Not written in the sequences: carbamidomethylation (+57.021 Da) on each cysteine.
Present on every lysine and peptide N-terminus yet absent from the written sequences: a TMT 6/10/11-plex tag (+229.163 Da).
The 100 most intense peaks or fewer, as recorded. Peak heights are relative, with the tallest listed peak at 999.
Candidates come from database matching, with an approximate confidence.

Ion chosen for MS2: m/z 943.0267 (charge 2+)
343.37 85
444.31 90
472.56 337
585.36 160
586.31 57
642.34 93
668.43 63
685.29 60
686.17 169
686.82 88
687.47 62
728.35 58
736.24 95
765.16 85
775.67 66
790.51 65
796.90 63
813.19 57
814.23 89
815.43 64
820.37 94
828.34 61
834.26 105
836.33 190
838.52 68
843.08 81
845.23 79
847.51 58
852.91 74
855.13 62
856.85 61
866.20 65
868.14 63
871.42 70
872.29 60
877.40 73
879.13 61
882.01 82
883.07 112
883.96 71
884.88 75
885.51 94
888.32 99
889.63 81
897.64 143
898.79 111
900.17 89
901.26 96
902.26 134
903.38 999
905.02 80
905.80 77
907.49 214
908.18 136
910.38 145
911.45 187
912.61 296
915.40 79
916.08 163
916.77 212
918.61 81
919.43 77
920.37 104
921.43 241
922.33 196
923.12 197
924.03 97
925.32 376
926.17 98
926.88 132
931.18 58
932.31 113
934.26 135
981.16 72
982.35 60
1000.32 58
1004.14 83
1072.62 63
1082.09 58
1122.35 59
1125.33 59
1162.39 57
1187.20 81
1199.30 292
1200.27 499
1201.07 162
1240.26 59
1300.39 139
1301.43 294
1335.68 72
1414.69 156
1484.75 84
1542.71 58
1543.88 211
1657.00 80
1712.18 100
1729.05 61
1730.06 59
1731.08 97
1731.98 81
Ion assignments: 1199.30 (y10), 1300.39 (y11 +T), 1542.71 (y13 +EI), 585.36 (b3 +LEI), 686.17 (b4 +T), 765.16 (b5-H2O), 586.31 (b3 iso1)
Peptide: LEITPVVCNVEQVR
How sure: fairly confident, 90%
PTMs: only the fixed ones
Formula: C79[13C]4H142N21[15N]O25S
Monoisotopic mass: 1884.0342 Da
Error: +2.5 ppm
Share of listed intensity explained: 8%
Backbone bonds with an ion: 3 of 13
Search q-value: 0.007
Protein's organism: Homo sapiens

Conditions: This one is from Homo sapiens. Sample conditions: run type: fraction series; material: hiPSC-derived pancreatic endocrine cells and adult pancreatic islets (mixed in TMT pool); extract: basic pH reversed-phase peptide fraction. The digestion used trypsin. MS2 spectra: CID, acquired on Orbitrap Fusion. Fragment masses are of low resolution, good to about 0.5 m/z.